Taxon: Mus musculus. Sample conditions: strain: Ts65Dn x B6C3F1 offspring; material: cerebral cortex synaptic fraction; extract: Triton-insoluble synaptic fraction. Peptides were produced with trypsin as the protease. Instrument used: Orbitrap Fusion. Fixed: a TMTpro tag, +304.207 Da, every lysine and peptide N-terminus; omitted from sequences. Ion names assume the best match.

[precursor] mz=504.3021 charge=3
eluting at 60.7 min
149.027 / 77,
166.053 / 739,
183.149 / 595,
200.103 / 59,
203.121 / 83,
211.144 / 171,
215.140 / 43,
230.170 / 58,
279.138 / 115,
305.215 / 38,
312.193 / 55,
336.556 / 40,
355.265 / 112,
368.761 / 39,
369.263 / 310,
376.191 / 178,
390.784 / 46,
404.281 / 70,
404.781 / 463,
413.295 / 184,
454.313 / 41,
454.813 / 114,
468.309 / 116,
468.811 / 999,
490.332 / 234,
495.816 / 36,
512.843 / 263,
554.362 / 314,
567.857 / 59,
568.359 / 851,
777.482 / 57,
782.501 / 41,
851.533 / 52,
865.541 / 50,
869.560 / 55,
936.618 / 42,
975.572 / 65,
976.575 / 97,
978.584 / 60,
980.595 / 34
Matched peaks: [(468.811, "b(3)++"), (568.359, "b(5)++"), (166.053, "y(1)"), (183.149, "internal PI-CO"), (404.781, "b(2)++"), (369.263, "b(1)++"), (376.191, "y(3)"), (211.144, "internal PI"), (279.138, "y(2)"), (200.103, "internal AQ"), (312.193, "y(3)-CH4SO"), (215.140, "y(2)-CH4SO"), (936.618, "b(3)"), (305.215, "intact tag"), (495.816, "b(4)-NH3++")]
Proposed sequence: KAQAQPIM[Oxidation] (99%)
PTMs: oxidation on M8; Molecular formula: C54[13C]14H117N13[15N]4O18S; Intensity explained: 67%; Bonds covered: 6 of 7; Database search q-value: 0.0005; Protein match: ATP synthase peripheral stalk subunit b, mitochondrial (Atp5pb, Q9CQQ7); Residues: 249-256; Taxon: Mus musculus; Precursor neutral mass: 1509.884 Da; Order not shown by the fragments: A4-Q5